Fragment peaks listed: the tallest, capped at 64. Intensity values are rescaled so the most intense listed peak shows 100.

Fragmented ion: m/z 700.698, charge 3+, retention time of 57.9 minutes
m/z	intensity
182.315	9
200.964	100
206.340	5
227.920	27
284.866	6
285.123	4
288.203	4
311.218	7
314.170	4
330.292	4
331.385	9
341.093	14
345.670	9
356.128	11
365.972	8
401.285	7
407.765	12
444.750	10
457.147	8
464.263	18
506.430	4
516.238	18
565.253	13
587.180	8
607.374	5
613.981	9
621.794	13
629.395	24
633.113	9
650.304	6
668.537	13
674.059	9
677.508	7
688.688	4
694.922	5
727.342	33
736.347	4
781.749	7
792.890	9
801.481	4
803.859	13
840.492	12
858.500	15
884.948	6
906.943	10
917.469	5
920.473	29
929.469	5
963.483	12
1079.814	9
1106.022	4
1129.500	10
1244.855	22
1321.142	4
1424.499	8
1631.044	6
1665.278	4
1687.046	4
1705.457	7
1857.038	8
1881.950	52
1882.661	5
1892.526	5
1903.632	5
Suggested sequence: LEAN[+0.9840]GGTN[+0.9840]IDAALGTAIDLIR (likely)
Observed mass: 2099.072 Da
Explained peaks: y2+ (288.203); y3+ (401.285); y5+ (629.395); y7+ (801.481); y8+ (858.500); y19++ (929.469); b3+ (314.170); b12+ (1129.500); y8-H2O+ (840.492); y18-H2O++ (884.948); y19-H2O++ (920.473)

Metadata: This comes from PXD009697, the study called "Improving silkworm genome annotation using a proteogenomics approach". The sample under study is from Bombyx mori. Cleaved with trypsin. Mass spectrometer: LTQ Orbitrap.